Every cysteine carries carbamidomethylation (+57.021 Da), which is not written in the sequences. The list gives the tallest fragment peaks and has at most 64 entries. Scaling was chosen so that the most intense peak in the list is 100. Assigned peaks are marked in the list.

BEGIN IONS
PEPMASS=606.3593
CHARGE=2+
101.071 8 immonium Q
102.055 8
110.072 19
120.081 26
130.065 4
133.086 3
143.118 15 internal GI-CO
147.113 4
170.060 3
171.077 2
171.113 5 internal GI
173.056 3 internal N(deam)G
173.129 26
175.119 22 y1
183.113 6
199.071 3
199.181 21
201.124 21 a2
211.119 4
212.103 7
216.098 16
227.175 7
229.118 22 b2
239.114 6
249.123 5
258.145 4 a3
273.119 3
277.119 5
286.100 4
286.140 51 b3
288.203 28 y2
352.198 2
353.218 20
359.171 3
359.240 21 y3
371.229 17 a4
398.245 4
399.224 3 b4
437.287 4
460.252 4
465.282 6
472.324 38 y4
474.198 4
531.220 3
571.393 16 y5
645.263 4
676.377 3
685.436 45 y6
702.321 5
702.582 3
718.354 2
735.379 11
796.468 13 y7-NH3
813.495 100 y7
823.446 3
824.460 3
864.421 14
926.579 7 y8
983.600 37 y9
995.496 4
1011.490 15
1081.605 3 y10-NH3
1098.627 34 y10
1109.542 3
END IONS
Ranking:
- IN(deam)GIQNVLALR - high, 99%
Elemental formula: C53H94N16O16; Monoisotopic mass: 1210.7034 Da; Precursor mass error: +0.6 ppm; Matched intensity: 63%; Bond coverage: 10 of 10; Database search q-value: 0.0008; Observed mass: 1210.704 Da; Order not shown by the fragments: none

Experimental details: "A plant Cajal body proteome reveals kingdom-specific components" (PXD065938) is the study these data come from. The sample was taken from Nicotiana benthamiana. Recorded for this sample: material: leaf; extract: streptavidin-enriched biotinylated proteins; treatment: biotin labelling; method: Q Exactive HF, top7; pooled peak list. For digestion, trypsin was used. The software merged each recognised isotope cluster into one peak at charge 1.